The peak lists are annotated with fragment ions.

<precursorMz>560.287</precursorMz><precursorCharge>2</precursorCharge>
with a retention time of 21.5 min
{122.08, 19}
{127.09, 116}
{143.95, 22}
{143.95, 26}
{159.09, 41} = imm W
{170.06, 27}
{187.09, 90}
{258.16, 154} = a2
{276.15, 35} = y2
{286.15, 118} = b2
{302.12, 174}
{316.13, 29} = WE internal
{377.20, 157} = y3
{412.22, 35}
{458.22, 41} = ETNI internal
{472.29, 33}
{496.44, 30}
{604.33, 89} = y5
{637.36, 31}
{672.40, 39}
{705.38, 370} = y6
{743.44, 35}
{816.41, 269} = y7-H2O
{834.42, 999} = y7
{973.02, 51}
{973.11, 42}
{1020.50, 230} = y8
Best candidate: VWETNITEK 99%
Molecular formula: C50H78N12O17
Theoretical neutral mass: 1118.5608 Da
From protein: Dynein heavy chain (SS50377_15593, V6LJN2)
Taxon: Spironucleus salmonicida
Observed mass: 1118.559 Da
Stretches of unproven order: N5-I6, E8-K9

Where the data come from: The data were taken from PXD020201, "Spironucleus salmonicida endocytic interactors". This sample is of Spironucleus salmonicida origin. Sample conditions: extract: native anti-HA co-immunoprecipitation eluate. Peptides were produced with trypsin as the protease. Run on Orbitrap Fusion Lumos.